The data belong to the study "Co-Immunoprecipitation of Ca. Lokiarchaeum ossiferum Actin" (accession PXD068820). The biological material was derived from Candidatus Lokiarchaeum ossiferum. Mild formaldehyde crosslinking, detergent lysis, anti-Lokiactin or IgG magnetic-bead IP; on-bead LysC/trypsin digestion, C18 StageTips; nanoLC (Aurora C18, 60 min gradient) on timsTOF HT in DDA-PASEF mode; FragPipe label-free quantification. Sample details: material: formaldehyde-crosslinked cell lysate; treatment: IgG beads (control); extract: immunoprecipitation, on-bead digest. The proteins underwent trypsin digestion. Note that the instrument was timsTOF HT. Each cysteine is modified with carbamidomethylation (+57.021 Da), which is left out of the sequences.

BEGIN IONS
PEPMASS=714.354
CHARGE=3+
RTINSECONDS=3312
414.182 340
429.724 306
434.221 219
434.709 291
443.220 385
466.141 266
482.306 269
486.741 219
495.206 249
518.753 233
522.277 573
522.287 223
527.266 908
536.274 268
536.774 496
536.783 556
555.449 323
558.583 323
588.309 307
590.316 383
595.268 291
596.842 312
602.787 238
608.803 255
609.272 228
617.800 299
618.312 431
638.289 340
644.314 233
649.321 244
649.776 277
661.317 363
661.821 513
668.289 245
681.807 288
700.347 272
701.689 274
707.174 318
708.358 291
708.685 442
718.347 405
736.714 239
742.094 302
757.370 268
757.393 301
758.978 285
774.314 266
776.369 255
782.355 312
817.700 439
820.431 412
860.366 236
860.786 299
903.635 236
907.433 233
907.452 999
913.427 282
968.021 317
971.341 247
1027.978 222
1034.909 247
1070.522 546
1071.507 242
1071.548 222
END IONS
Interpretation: KREDVEQSVYSMVSDALGK 0.90
Modifications: none | Formula: C90H149N25O33S | Calculated monoisotopic mass: 2140.0470 Da | Share of listed intensity explained: 37% | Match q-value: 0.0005 | From protein: Band 7 domain-containing protein (NEF87_004764, A0ABY6I1A3) | Residues: 147-165 | Residues whose order the peaks leave open: K1-V5, M12-V13, S14-K19
Annotated peaks: 907.452 = y9, 527.266 = b9-18^2+, 1070.522 = y10, 661.821 = b11^2+ M+1, 708.685 = precursor-17^3+, 820.431 = y8, 443.220 = b7^2+, 590.316 = y6, 661.317 = b11^2+, 757.393 = b6, 617.800 = b10^2+, 434.709 = b7-17^2+, 708.358 = precursor-18^3+, 536.274 = b9^2+, 757.370 = y14^2+, 608.803 = b10-18^2+, 776.369 = b13^2+, 1071.548 = b9, 434.221 = b7-18^2+, 486.741 = b8^2+